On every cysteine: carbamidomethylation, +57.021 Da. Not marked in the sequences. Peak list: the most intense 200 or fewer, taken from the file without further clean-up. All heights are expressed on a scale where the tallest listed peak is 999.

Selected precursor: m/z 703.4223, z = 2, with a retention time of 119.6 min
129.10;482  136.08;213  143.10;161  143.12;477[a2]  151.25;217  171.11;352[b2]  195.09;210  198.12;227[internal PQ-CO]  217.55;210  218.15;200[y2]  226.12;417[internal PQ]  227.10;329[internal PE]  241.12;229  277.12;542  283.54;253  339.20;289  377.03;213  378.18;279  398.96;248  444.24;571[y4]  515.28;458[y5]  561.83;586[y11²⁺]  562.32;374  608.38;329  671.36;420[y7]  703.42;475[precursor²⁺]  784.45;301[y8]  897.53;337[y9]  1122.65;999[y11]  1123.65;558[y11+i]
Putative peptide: GLIPQLIGVAPEKA (confidence 50%) / GLLPQLLGVAPEKA (confidence 50%)
Mass alone cannot separate the I and L versions.
Neutral mass: 1404.830 Da

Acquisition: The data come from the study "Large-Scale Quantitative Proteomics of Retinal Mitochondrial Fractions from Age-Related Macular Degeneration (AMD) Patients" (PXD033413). Sample origin: Homo sapiens. Sample details: material: retinal pigment epithelium, organelle-enriched fraction; clinical group: early AMD (Minnesota Grading System stage 2). Protease used: trypsin. MS/MS acquired on Orbitrap Fusion Lumos.